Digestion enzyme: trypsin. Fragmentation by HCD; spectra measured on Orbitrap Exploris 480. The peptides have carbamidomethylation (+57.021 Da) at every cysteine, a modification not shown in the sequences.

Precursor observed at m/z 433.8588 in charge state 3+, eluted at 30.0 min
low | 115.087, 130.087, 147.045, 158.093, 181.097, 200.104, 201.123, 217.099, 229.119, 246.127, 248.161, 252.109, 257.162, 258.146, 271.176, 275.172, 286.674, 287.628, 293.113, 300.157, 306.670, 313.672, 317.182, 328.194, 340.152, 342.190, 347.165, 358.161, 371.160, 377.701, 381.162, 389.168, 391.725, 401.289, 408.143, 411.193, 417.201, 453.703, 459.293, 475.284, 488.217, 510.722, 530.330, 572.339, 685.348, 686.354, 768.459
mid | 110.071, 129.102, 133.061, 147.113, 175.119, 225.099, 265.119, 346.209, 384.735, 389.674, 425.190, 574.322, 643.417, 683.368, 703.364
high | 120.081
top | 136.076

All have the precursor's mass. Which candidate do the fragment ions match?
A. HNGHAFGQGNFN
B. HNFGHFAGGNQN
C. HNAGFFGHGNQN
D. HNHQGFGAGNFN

Answer: D
Number of matched b and y ions: 5 for A, 2 for B, 2 for C and 8 for D.

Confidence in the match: 99%
Marked peaks:
110.071 immonium H
120.081 immonium F
133.061 y1
252.109 b2
287.628 b5++
371.160 b3-H2O
381.162 b7-NH3++
389.168 b3
389.674 b7++
425.190 b8++
453.703 b9++
510.722 b10++